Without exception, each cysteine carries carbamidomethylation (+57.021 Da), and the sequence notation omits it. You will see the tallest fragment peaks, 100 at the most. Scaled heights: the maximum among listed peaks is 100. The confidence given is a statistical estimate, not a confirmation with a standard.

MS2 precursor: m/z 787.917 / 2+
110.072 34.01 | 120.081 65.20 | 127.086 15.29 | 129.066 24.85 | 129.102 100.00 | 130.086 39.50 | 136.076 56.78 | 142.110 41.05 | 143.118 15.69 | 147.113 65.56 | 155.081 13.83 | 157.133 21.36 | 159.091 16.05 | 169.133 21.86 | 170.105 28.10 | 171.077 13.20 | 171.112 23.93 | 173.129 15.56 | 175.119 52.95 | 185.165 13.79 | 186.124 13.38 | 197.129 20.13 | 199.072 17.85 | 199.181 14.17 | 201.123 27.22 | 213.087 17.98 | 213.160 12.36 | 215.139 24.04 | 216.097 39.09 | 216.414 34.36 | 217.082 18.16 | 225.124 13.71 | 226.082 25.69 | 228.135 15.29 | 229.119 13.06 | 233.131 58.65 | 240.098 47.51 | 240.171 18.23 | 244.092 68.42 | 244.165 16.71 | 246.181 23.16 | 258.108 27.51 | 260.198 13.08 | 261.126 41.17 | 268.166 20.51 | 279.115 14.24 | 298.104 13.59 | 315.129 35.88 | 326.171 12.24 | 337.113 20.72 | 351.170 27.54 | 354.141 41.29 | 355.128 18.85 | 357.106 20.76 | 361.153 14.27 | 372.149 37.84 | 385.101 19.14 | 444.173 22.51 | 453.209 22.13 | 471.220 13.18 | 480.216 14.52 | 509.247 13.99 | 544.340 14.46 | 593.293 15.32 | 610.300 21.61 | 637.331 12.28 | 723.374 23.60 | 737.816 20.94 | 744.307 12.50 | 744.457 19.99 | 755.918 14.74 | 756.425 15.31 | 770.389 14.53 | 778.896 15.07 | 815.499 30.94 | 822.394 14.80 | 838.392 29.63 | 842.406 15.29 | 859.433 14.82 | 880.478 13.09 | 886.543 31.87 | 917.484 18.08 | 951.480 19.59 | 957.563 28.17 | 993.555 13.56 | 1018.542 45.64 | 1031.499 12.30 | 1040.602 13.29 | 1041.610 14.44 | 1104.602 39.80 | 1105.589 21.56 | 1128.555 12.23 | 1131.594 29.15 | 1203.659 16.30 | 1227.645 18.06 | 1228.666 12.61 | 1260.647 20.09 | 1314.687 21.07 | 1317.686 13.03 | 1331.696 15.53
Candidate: (+42.01)-SQNVM(+15.99)AAASIANIVK, 75%
Measured neutral mass: 1573.819 Da
Annotated peaks:
m/z 129.102: y1-H2O
m/z 147.113: y1
m/z 240.098: b2-H2O
m/z 354.141: b3-H2O
m/z 1104.602: y11
m/z 130.086: y1-NH3
m/z 372.149: b3
m/z 886.543: y9
m/z 815.499: y8
m/z 957.563: y10
m/z 258.108: b2
m/z 246.181: y2
m/z 453.209: b4-H2O
m/z 744.457: y7
m/z 355.128: b3-NH3
m/z 1203.659: y12
m/z 756.425: p-CH4SO++ iso1
m/z 778.896: p-H2O++
m/z 755.918: p-CH4SO++
m/z 544.340: y5
m/z 1041.610: y11-CH4SO iso1
m/z 361.153: int(NVM(+15.99))
m/z 1040.602: y11-CH4SO
m/z 471.220: b4
m/z 1031.499: b10

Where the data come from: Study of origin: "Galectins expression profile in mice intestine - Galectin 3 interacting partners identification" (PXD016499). Biological source: Mus musculus. Experimental condition: strain: C57BL/6; material: jejunum enterocytes. The protein sample was treated with trypsin for digestion. Fragmentation mode: HCD.